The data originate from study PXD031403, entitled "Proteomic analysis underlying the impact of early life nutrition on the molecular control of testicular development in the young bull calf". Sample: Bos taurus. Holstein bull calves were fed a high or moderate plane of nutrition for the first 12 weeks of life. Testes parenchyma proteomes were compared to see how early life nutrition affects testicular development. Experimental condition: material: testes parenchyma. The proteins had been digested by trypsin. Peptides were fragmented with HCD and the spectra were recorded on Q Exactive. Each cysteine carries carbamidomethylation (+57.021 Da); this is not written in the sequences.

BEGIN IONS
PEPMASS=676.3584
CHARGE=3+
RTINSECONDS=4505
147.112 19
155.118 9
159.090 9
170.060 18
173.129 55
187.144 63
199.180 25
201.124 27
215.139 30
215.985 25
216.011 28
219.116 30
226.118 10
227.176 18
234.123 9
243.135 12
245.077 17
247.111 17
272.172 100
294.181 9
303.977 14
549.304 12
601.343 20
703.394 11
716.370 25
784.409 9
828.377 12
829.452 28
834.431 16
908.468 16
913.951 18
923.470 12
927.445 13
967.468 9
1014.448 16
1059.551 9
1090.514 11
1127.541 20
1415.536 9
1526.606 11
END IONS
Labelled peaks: y(6) = 601.343, y(7) = 716.370, y(8) = 829.452, b(2) = 247.111, y(16)-NH3²⁺ = 784.409, b(9)-H2O = 923.470, a(2) = 219.116
Interpretation: M[Oxidation]VPVPQTTAGTVLDGVNVGR
Confidence: low, 60%
Measured neutral mass: 2026.053 Da